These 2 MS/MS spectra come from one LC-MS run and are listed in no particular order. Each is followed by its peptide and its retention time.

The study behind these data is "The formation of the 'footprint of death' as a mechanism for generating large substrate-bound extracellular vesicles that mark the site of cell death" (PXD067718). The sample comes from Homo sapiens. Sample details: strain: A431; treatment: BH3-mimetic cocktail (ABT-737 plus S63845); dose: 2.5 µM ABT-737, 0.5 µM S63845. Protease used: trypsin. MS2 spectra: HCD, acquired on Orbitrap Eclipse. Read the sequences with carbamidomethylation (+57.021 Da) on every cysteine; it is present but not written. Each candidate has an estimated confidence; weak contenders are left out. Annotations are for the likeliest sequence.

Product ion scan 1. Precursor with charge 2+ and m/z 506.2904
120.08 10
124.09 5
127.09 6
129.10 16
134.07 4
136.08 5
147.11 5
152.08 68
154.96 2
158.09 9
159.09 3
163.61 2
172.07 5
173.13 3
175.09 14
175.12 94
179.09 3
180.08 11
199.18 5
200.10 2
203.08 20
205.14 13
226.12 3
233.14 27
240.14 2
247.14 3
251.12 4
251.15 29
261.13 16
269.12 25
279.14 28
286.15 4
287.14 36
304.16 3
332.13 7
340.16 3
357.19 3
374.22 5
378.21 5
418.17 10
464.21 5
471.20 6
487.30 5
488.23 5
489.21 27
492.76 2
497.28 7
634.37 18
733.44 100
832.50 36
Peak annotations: 175.12 (y1), 374.22 (y3), 487.30 (y4), 634.37 (y5), 733.44 (y6), 832.50 (y7), 180.08 (b1), 279.14 (b2), 378.21 (b3), 158.09 (y1-NH3), 286.15 (y2-NH3), 357.19 (y3-NH3), 261.13 (b2-H2O), 152.08 (a1), 251.15 (a2), 497.28 (precursor-H2O(2+)), 200.10 (int AQ), 247.14 (int VF), 120.08 (immonium F)
Best match: [Acetyl]-HVVFIAQR
Estimated probability: 90%
Retention time: 28.5 min

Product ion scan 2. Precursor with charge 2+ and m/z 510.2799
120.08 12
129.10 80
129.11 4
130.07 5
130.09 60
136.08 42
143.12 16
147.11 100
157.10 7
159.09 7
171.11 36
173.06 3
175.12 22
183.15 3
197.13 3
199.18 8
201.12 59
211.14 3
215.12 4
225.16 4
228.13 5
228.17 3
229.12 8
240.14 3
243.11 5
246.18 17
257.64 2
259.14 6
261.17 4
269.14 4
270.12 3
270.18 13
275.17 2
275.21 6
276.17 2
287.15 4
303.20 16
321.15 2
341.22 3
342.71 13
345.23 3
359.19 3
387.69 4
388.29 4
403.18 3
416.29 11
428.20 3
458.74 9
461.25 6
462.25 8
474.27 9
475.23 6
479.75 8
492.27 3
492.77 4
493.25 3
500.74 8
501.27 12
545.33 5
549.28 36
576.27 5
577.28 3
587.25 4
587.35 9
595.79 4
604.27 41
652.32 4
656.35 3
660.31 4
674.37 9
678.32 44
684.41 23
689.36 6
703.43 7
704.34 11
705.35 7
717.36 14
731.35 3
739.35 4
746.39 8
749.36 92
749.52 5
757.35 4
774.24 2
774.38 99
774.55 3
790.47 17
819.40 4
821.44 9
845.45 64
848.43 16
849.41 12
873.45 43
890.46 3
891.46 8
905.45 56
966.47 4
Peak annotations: 147.11 (y1), 246.18 (y2), 303.20 (y3), 416.29 (y4), 545.33 (y5), 674.37 (y6), 821.44 (y7), 475.23 (b3), 604.27 (b4), 717.36 (b5), 359.19 (b5(2+)), 774.38 (b6), 387.69 (b6(2+)), 873.45 (b7), 129.10 (y1-H2O), 130.09 (y1-NH3), 228.17 (y2-H2O), 587.25 (b4-NH3), 757.35 (b6-NH3), 689.36 (a5), 746.39 (a6), 845.45 (a7), 501.27 (precursor-H2O(2+)), 270.18 (int LGV), 120.08 (immonium F), 129.11 (immonium R)
Best match: [Acetyl]-RFEELGVK
Estimated probability: 85%
Not ruled out: other - 15%
Retention time: 27.2 min